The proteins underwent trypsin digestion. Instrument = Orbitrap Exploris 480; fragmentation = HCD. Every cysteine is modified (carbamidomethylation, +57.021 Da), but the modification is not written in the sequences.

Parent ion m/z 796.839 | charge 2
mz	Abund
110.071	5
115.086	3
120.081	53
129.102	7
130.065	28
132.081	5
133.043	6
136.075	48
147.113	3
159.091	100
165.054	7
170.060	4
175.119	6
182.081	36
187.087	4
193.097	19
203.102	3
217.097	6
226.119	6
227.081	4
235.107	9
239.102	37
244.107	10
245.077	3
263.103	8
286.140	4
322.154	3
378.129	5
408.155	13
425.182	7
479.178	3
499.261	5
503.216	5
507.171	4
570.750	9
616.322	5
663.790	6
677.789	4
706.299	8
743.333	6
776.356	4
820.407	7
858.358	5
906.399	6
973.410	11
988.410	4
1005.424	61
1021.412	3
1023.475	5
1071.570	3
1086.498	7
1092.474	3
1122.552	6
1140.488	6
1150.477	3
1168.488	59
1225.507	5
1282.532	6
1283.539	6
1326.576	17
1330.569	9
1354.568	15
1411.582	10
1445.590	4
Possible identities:
1. FDDEIRNDYWGY [firm]
Formula: C73H93N17O24
Calculated monoisotopic mass: 1591.6579 Da
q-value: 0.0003
Precursor neutral mass: 1591.663 Da
Residues the ladder does not order: N7-D8
Assigned peaks: y1+ = 182.081 | y2+ = 239.102 | y3+ = 425.182 | y7+ = 973.410 | y8+ = 1086.498 | y10+ = 1330.569 | y11+ = 1445.590 | b2+ = 263.103 | b3+ = 378.129 | b4+ = 507.171 | b6+ = 776.356 | b8+ = 1005.424 | b8++ = 503.216 | b9+ = 1168.488 | b10+ = 1354.568 | b10++ = 677.789 | b11+ = 1411.582 | b11++ = 706.299 | b9-H2O+ = 1150.477 | a2+ = 235.107 | a4+ = 479.178 | a9+ = 1140.488 | a10+ = 1326.576 | int(WG) = 244.107 | int(DE) = 245.077 | int(IRND) = 499.261 | Imm-F = 120.081 | Imm-Y = 136.075 | Imm-W = 159.091